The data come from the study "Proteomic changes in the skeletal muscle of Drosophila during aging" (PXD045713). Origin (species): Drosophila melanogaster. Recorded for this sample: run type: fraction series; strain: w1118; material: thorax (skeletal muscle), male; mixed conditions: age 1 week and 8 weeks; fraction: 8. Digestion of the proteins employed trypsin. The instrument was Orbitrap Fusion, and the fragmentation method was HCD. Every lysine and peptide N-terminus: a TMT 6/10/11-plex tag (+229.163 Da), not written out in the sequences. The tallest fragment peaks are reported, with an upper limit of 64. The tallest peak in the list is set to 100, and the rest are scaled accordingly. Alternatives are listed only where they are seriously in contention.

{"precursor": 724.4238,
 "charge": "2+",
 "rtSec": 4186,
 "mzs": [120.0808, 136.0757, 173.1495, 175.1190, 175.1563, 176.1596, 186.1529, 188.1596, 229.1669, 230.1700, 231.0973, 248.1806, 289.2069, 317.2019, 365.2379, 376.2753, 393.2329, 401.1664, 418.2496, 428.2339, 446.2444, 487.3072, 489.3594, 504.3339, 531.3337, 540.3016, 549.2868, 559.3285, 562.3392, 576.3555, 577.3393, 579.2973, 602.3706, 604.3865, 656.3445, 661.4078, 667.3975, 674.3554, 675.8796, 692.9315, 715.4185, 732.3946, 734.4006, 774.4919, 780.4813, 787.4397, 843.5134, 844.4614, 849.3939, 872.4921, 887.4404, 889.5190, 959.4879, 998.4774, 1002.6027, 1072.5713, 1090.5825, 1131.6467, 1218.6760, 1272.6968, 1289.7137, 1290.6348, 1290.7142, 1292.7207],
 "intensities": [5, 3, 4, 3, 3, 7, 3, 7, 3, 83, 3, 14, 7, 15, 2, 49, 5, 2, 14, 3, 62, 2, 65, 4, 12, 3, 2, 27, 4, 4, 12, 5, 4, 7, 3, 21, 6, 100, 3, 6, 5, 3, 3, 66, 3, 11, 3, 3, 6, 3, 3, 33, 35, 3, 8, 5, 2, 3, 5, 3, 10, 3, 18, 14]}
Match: SEIDLGDIK 99%
PTMs: only the fixed ones | Calculated monoisotopic mass: 1446.8336 Da | Precursor error: -0.4 ppm | Cleavages seen: 8 of 8 | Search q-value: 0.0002 | Protein: Annexin B9 (AnxB9, P22464) | Location: 283-291 | Species: Drosophila melanogaster | Precursor neutral mass: 1446.833 Da
Ion assignments: 230.1700 = intact tag, 289.2069 = a1, 317.2019 = b1, 376.2753 = y1, 401.1664 = internal DLGD, 418.2496 = a2, 428.2339 = b2-H2O, 446.2444 = b2, 489.3594 = y2, 531.3337 = a3, 559.3285 = b3, 604.3865 = y3, 656.3445 = b4-H2O, 661.4078 = y4, 674.3554 = b4, 715.4185 = prec-H2O^2, 774.4919 = y5, 787.4397 = b5, 844.4614 = b6, 872.4921 = y6-NH3, 889.5190 = y6, 959.4879 = b7, 1002.6027 = y7, 1072.5713 = b8, 1131.6467 = y8